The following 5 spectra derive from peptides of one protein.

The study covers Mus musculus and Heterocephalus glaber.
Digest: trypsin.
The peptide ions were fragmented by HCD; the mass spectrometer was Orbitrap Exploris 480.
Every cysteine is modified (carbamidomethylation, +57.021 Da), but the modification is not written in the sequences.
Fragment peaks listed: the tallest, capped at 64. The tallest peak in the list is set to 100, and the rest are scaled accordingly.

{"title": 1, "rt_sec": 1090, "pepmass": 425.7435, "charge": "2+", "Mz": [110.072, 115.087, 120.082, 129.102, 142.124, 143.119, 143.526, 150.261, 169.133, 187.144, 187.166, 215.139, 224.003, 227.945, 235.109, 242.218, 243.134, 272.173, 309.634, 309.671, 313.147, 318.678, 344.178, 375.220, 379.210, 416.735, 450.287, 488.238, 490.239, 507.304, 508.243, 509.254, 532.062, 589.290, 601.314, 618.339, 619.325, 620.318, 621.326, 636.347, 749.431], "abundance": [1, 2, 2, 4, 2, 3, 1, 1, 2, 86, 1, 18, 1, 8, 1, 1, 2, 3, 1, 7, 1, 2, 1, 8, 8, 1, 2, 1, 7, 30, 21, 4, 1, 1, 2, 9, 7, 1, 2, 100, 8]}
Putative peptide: TLEGFRK (0.95)
Ions assigned:
636.347,y5
187.144,a2
507.304,y4
215.139,b2
618.339,y5-H2O
749.431,y6
375.220,y6(2+)
619.325,y5-NH3
309.671,y5-H2O(2+)
490.239,internal EGFR
129.102,y1-H2O
318.678,y5(2+)
243.134,internal LE
120.082,immonium F
450.287,y3
416.735,p-H2O(2+)
344.178,b3

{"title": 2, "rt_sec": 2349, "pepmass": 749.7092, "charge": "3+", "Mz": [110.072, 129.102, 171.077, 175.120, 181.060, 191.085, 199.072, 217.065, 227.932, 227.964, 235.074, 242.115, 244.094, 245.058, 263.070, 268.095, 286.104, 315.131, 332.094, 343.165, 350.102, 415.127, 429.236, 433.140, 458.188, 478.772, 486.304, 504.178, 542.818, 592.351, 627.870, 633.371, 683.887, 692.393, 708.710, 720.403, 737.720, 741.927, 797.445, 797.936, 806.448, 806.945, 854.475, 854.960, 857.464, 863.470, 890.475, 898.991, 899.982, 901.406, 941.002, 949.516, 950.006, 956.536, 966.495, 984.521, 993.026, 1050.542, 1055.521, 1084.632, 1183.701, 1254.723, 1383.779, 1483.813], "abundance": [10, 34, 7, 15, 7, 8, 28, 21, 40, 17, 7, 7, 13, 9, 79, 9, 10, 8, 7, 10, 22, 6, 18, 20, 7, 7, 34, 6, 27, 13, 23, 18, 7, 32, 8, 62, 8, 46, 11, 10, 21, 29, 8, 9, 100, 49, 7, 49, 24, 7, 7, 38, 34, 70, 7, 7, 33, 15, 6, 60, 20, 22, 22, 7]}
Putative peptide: M(ox)DSTANEVEAVKVHSFPTLR (0.99)
Ions assigned:
857.464,y7
263.070,b2
956.536,y8
720.403,y6
1084.632,y9
898.991,y16(2+)
863.470,y15(2+)
741.927,y13(2+)
949.516,y17(2+)
486.304,y4
993.026,y18(2+)
692.393,y12(2+)
806.945,y14(2+) 13C
199.072,b2-CH4SO
542.818,y9(2+)
627.870,y11(2+)
1383.779,y12
350.102,b3
1254.723,y11
806.448,y14(2+)
1183.701,y10
433.140,b4-H2O
633.371,y5
429.236,y7(2+)
175.120,y1
1050.542,y19(2+)
244.094,internal NE
592.351,y10(2+)
797.445,y14-H2O(2+)
110.072,immonium H
797.936,y14-NH3(2+)
286.104,b3-CH4SO
854.960,y15-NH3(2+)
245.058,b2-H2O
315.131,internal ANE
854.475,y15-H2O(2+)
941.002,y17-NH3(2+)
478.772,y8(2+)
890.475,y16-NH3(2+)
984.521,y18-NH3(2+)
683.887,y12-NH3(2+)
458.188,b5-CH4SO
235.074,a2
332.094,b3-H2O
504.178,b5-H2O

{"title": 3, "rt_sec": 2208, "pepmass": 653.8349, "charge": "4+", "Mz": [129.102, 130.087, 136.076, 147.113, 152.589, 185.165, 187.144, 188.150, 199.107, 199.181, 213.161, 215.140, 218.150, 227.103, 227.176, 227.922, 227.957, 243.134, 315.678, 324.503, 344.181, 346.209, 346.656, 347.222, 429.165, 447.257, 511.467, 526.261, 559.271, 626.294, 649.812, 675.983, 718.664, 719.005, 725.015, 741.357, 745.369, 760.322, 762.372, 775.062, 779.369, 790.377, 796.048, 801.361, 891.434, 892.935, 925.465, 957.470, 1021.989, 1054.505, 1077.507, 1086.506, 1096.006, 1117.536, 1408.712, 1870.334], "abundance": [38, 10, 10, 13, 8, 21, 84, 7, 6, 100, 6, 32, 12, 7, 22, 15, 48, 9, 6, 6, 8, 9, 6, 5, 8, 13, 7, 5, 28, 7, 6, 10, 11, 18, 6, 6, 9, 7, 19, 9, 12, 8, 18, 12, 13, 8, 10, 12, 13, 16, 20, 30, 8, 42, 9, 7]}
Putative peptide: LITLEEEM(ox)TKYKPESDELTAQK (0.98)
Ions assigned:
199.181,a2
187.144,internal IT-CO
1117.536,y10
129.102,y1-H2O
215.140,internal IT
1086.506,y18(2+)
559.271,y10(2+)
227.176,b2
1077.507,y18-H2O(2+)
762.372,y19(3+)
796.048,y20(3+)
1054.505,y18-CH4SO(2+)
891.434,y8
447.257,y4
147.113,y1
1021.989,y17(2+)
957.470,y16(2+)
136.076,immonium Y
925.465,y16-CH4SO(2+)
130.087,y1-NH3
243.134,internal LE
1408.712,y12
346.209,y3
344.181,internal TLE
892.935,y15(2+)
429.165,internal PESD
188.150,internal IT-CO 13C
227.103,internal PE
199.107,internal PE-CO

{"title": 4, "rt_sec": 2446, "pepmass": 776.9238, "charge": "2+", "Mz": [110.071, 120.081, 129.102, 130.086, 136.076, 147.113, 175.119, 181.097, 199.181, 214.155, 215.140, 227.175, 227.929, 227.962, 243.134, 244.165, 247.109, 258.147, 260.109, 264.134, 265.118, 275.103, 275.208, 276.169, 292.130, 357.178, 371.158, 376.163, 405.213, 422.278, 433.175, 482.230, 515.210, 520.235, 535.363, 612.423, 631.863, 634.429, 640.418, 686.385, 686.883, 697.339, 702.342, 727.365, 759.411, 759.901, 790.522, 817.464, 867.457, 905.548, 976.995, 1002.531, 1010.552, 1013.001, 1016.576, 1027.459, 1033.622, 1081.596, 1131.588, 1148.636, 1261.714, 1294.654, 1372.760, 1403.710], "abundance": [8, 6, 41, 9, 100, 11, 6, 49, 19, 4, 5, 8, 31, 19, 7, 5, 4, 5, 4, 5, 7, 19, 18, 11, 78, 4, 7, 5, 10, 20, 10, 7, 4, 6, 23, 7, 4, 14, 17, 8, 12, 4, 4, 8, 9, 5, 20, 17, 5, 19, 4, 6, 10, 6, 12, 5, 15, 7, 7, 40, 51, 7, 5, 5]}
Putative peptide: YQLDQDGVVLFKK (0.99)
Ions assigned:
136.076,immonium Y
292.130,b2
1261.714,y11
129.102,y1-H2O
1148.636,y10
535.363,y4
790.522,y7
422.278,y3
275.103,b2-NH3
905.548,y8
275.208,y2
634.429,y5
1016.576,y9-NH3
686.883,y12-NH3(2+)
147.113,y1
276.169,internal FK
405.213,b3
130.086,y1-NH3
686.385,y12-H2O(2+)
520.235,b4
120.081,immonium F
264.134,a2
1372.760,y12-NH3
357.178,internal QLD

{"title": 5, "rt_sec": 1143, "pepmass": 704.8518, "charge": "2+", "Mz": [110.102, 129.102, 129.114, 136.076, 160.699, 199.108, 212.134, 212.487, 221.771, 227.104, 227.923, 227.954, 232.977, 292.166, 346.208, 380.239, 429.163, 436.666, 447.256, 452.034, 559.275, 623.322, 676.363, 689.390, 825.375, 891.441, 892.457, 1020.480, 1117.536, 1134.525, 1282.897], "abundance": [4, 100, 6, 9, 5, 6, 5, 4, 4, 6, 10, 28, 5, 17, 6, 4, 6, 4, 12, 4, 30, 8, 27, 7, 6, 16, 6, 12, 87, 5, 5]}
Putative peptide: YKPESDELTAQK (0.99)
Ions assigned:
129.102,y1-H2O
1117.536,y10
559.275,y10(2+)
292.166,b2
891.441,y8
1020.480,y9
447.256,y4
136.076,immonium Y
623.322,y11(2+)
689.390,y6
227.104,internal PE
346.208,y3
199.108,internal PE-CO
429.163,internal PESD
1134.525,b10

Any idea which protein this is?
Protein disulfide-isomerase (P4HB, G5BJ77, Heterocephalus glaber).

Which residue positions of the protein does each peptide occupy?
YQLDQDGVVLFKK (198-210), LITLEEEMTKYKPESDELTAQK (319-340), YKPESDELTAQK (329-340), MDSTANEVEAVKVHSFPTLR (427-446), TLEGFRK (464-470).

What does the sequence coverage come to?
12%, that is 62 of 509 residues.